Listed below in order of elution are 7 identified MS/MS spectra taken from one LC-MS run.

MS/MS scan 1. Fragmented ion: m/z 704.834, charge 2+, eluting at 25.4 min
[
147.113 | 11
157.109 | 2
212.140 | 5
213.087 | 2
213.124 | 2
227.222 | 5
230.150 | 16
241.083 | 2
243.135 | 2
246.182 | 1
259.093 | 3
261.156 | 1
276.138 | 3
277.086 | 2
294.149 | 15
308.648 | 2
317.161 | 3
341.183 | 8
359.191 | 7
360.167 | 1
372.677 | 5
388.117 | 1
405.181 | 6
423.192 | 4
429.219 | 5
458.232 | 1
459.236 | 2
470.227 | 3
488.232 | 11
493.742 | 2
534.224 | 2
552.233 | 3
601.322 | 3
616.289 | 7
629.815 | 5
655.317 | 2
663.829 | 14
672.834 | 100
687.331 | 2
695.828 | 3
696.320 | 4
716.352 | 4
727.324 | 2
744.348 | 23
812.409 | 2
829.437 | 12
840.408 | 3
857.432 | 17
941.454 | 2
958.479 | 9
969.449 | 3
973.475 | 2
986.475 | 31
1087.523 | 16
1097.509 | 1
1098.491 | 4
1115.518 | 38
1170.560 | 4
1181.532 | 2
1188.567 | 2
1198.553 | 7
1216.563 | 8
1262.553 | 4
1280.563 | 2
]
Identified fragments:
- 147.113: y1 +K
- 294.149: y2 +M[Oxidation]
- 423.192: y3 +E
- 552.233: y4 +E
- 359.191: b3 +RAM
- 488.232: b4 +E
- 616.289: b5 +Q
- 308.648: b5 2+
- 744.348: b6 +Q
- 372.677: b6 2+
- 857.432: b7 +L
- 429.219: b7 2+
- 986.475: b8 +E
- 493.742: b8 2+
- 1115.518: b9 +E
- 1262.553: b10 +M[Oxidation]
- 230.150: y2-CH4SO
- 276.138: y2-H2O
- 405.181: y3-H2O
- 534.224: y4-H2O
- 601.322: y5-CH4SO
- 1188.567: y10-CH4SO
- 727.324: b6-NH3
- 840.408: b7-NH3
- 969.449: b8-NH3
- 1097.509: b9-H2O
- 1098.491: b9-NH3
- 1198.553: b10-CH4SO
- 716.352: a6
- 829.437: a7
- 958.479: a8
- 1087.523: a9
- 672.834: prec-CH4SO 2+
- 695.828: prec-H2O 2+
- 696.320: prec-NH3 2+
- 241.083: int(EE-H2O)
- 243.135: int(LE)
- 259.093: int(EE)
- 277.086: int(EM[Oxidation])
Top candidate: RAMEQQLEEM[Oxidation]K
Probability correct: 99%
PTMs: oxidation on M10
Monoisotopic mass: 1407.6486 Da
Precursor neutral mass: 1407.653 Da
Order taken from the database: R1-M3

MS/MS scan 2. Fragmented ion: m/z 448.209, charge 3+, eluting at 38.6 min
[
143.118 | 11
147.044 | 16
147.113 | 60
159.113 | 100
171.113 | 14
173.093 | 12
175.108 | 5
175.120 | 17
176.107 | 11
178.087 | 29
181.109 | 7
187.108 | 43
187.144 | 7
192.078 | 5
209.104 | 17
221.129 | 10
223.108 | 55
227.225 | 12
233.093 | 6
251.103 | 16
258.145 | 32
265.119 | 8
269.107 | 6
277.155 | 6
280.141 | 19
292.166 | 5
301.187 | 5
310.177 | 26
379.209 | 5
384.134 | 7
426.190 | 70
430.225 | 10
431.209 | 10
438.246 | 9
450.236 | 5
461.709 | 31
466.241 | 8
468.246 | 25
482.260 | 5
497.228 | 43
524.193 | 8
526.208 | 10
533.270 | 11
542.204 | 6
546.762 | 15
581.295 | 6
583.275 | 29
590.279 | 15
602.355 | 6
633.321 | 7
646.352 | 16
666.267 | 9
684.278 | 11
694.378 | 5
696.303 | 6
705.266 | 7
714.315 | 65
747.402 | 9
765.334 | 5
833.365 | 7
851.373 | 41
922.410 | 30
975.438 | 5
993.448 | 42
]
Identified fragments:
- 147.113: y1 +K
- 310.177: y2 +Y
- 468.246: y4 +GT
- 583.275: y5 +D
- 714.315: y6 +M
- 851.373: y7 +H
- 426.190: y7 2+
- 922.410: y8 +A
- 461.709: y8 2+
- 993.448: y9 +A
- 497.228: y9 2+
- 546.762: y10 2+ +V
- 590.279: y11 2+ +S
- 251.103: b2 +YS
- 292.166: y2-H2O
- 450.236: y4-H2O
- 696.303: y6-H2O
- 833.365: y7-H2O
- 975.438: y9-H2O
- 233.093: b2-H2O
- 223.108: a2
- 143.118: int(VA-CO)
- 159.113: int(SV-CO)
- 171.113: int(VA)
- 181.109: int(AH-CO)
- 187.108: int(SV)
- 209.104: int(AH)
- 258.145: int(SVA)
- 265.119: int(TY)
- 269.107: int(HM)
- 280.141: int(AAH)
- 379.209: int(VAAH)
- 384.134: int(HMD)
Top candidate: YSVAAHMDGTYK
Probability correct: 99%
PTMs: none
Monoisotopic mass: 1341.6023 Da
Precursor neutral mass: 1341.605 Da
Order taken from the database: G9-T10

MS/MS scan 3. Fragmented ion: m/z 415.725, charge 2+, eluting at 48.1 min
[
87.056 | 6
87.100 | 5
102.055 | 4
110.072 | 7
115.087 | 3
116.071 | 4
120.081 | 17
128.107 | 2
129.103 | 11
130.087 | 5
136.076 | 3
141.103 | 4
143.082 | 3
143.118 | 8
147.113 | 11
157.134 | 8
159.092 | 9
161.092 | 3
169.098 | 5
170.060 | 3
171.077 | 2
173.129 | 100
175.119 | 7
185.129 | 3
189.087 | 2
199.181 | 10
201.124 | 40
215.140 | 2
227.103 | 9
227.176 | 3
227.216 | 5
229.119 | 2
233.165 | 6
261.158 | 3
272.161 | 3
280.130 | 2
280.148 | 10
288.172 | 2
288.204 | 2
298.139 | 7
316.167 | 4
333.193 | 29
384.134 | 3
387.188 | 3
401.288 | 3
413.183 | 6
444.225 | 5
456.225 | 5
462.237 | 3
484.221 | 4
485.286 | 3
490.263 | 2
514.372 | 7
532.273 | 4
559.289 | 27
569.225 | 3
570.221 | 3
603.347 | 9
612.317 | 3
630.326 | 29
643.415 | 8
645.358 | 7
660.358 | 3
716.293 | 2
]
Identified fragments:
- 147.113: y1 +K
- 333.193: y2 +W
- 462.237: y3 +E
- 559.289: y4 +P
- 280.148: y4 2+
- 630.326: y5 +A
- 201.124: b2 +SL
- 272.161: b3 +A
- 129.103: y1-H2O
- 130.087: y1-NH3
- 316.167: y2-NH3
- 444.225: y3-H2O
- 612.317: y5-H2O
- 173.129: a2
- 141.103: int(AP-CO)
- 157.134: int(LA-CO)
- 169.098: int(AP)
- 185.129: int(LA)
- 227.103: int(PE)
- 280.130: int(APE-H2O)
- 298.139: int(APE)
- 413.183: int(PEW)
- 484.221: int(APEW)
- 102.055: immonium E
- 159.092: immonium W
Top candidate: SLAPEWK
Probability correct: 99%
PTMs: none
Monoisotopic mass: 829.4334 Da
Precursor neutral mass: 829.435 Da
Order taken from the database: S1-L2

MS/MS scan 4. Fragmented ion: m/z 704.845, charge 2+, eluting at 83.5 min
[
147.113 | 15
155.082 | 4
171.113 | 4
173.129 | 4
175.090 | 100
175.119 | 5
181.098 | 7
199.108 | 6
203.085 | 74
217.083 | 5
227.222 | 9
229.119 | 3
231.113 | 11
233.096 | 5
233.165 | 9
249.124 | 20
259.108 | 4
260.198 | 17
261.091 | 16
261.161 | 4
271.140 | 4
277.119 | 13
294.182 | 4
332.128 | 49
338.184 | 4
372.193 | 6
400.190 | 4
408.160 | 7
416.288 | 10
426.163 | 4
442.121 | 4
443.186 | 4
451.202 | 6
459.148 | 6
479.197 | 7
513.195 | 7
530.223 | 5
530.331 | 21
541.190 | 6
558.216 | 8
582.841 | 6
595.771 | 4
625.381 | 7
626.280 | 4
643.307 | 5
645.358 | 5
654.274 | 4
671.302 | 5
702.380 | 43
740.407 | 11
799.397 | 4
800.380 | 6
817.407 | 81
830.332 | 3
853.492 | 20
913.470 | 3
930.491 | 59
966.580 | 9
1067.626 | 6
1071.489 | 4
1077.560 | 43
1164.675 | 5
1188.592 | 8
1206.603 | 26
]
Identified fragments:
- 147.113: y1 +K
- 260.198: y2 +L
- 416.288: y4 +GV
- 530.331: y5 +N
- 645.358: y6 +D
- 702.380: y7 +G
- 817.407: y8 +D
- 930.491: y9 +L
- 1077.560: y10 +F
- 1206.603: y11 +E
- 203.085: b2 +AM
- 332.128: b3 +E
- 479.197: b4 +F
- 799.397: y8-H2O
- 800.380: y8-NH3
- 913.470: y9-NH3
- 1188.592: y11-H2O
- 175.090: a2
- 451.202: a4
- 229.119: int(LD)
- 233.096: int(ME-CO)
- 233.165: int(FL-CO)
- 249.124: int(EF-CO)
- 259.108: int(EF-H2O)
- 261.091: int(ME)
- 261.161: int(FL)
- 271.140: int(NGV)
- 277.119: int(EF)
- 408.160: int(MEF)
Top candidate: AMEFLDGDNGVLK
Probability correct: 99%
PTMs: none
Monoisotopic mass: 1407.6704 Da
Precursor neutral mass: 1407.675 Da
Order taken from the database: A1-M2, G10-V11

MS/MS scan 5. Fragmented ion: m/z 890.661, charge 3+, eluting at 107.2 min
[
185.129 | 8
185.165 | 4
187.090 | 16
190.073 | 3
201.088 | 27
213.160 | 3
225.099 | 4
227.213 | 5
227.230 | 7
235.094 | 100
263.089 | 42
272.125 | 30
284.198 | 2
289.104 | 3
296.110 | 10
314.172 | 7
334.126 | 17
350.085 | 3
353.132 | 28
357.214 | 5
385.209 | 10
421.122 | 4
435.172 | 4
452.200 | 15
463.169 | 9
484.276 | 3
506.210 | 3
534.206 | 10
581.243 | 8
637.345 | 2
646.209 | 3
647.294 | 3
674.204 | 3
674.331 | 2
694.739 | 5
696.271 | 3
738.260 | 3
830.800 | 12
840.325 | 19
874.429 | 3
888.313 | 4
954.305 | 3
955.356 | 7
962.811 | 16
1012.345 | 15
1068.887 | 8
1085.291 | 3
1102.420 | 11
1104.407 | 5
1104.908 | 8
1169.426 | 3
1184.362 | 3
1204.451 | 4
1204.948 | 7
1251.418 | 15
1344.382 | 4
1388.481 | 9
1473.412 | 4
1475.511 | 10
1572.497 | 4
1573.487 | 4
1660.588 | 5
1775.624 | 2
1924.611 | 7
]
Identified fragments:
- 296.110: y2 +C[+45.9877]K
- 353.132: y3 +G
- 452.200: y4 +V
- 581.243: y5 +E
- 696.271: y6 +D
- 840.325: y8 +GS
- 955.356: y9 +D
- 1102.420: y10 +F
- 1251.418: y11 +C[+45.9877]
- 1388.481: y12 +H
- 694.739: y12 2+
- 1475.511: y13 +S
- 738.260: y13 2+
- 1660.588: y15 +GQ
- 830.800: y15 2+
- 1775.624: y16 +D
- 888.313: y16 2+
- 1924.611: y17 +C[+45.9877]
- 962.811: y17 2+
- 1012.345: y18 2+ +V
- 1068.887: y19 2+ +L
- 1104.407: y20 2+ +A
- 1204.451: y22 2+ +AE
- 263.089: b2 +C[+45.9877]I
- 334.126: b3 +A
- 463.169: b4 +E
- 534.206: b5 +A
- 647.294: b6 +L
- 435.172: y4-NH3
- 954.305: y17-NH3 2+
- 235.094: a2
- 506.210: a5
- 185.129: int(IA)
- 185.165: int(LV-CO)
- 201.088: int(AE)
- 213.160: int(LV)
- 225.099: int(SH)
- 272.125: int(AEA)
- 284.198: int(ALV)
- 314.172: int(IAE)
- 385.209: int(IAEA)
- 421.122: int(VC[+45.9877]DG)
- 1104.908: y20 2+ isotope
- 1204.948: y22 2+ isotope
Top candidate: C[+45.9877]IAEALVC[+45.9877]DGQSHC[+45.9877]FDGSDEVGC[+45.9877]K
Probability correct: 90%
Precursor neutral mass: 2668.961 Da

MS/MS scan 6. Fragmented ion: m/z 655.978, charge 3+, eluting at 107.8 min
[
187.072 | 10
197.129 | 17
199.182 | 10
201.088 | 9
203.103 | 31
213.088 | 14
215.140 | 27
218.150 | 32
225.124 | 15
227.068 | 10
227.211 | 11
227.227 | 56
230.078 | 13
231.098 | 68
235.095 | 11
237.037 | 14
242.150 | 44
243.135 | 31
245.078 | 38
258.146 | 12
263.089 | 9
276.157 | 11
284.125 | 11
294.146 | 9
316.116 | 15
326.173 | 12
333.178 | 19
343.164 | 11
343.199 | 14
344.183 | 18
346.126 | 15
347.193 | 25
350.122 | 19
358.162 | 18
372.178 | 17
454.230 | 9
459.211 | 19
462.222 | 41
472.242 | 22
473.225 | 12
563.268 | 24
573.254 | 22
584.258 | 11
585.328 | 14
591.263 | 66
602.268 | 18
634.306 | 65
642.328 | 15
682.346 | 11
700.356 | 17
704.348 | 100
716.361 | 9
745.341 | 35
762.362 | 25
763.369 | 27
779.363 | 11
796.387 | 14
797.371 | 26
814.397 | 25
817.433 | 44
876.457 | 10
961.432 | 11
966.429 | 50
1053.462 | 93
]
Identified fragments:
- 276.157: y2 +EK
- 347.193: y3 +A
- 462.222: y4 +D
- 591.263: y5 +E
- 704.348: y6 +L
- 817.433: y7 +L
- 966.429: y8 +C[+45.9877]
- 1053.462: y9 +S
- 242.150: b2 +IQ
- 343.199: b3 +T
- 472.242: b4 +E
- 585.328: b5 +L
- 700.356: b6 +D
- 814.397: b7 +N
- 258.146: y2-H2O
- 573.254: y5-H2O
- 225.124: b2-NH3
- 326.173: b3-NH3
- 454.230: b4-H2O
- 682.346: b6-H2O
- 796.387: b7-H2O
- 797.371: b7-NH3
- 187.072: int(DA)
- 201.088: int(AE)
- 203.103: int(TE-CO)
- 213.088: int(TE-H2O)
- 215.140: int(EL-CO)
- 227.068: int(ED-H2O)
- 230.078: int(DN)
- 231.098: int(TE)
- 235.095: int(C[+45.9877]L-CO)
- 237.037: int(SC[+45.9877])
- 243.135: int(EL)
- 245.078: int(ED)
- 263.089: int(C[+45.9877]L)
- 316.116: int(EDA)
- 343.164: int(LDN)
- 344.183: int(TEL)
- 350.122: int(SC[+45.9877]L)
- 358.162: int(ELD)
- 459.211: int(TELD)
Top candidate: IQTELDNVSC[+45.9877]LLEDAEK
Probability correct: 90%
Precursor neutral mass: 1964.912 Da

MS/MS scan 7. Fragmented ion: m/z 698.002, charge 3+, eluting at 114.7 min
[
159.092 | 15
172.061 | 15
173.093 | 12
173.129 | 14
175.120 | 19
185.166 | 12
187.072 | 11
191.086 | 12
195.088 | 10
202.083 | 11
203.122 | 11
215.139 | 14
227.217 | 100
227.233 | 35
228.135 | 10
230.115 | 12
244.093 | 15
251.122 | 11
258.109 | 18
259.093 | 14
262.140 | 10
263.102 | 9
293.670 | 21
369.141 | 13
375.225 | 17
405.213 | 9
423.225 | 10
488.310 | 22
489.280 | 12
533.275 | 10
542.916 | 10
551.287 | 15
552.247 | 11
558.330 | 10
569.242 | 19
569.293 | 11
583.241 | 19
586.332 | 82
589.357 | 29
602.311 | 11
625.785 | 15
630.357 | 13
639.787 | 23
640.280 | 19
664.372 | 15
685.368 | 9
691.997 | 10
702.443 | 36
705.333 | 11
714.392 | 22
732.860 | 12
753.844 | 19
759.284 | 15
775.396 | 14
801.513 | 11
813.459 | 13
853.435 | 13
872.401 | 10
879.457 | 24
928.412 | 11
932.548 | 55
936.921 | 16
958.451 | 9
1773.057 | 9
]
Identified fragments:
- 262.140: y2 +DK
- 375.225: y3 +L
- 488.310: y4 +L
- 589.357: y5 +T
- 702.443: y6 +L
- 801.513: y7 +V
- 932.548: y8 +M
- 853.435: y16 2+
- 259.093: b2 +EE
- 759.284: b8
- 369.141: b4-H2O
- 691.997: prec-H2O 3+
- 244.093: int(GEG)
- 258.109: int(EAG)
Top candidate: EEAGEGGEMNGVMVLTLLDK
Probability correct: 99%
PTMs: none
Monoisotopic mass: 2090.9864 Da
Precursor neutral mass: 2090.984 Da
Order taken from the database: A3-G4, E5-E8, M9-V12, D19-K20

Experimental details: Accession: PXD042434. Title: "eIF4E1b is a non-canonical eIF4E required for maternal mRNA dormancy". Derived from Danio rerio. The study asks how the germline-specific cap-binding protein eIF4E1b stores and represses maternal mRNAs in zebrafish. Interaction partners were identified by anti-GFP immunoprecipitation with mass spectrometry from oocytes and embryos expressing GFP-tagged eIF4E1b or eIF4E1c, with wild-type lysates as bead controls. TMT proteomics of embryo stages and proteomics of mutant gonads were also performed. The protein sample was treated with trypsin for digestion. Frag. method: HCD.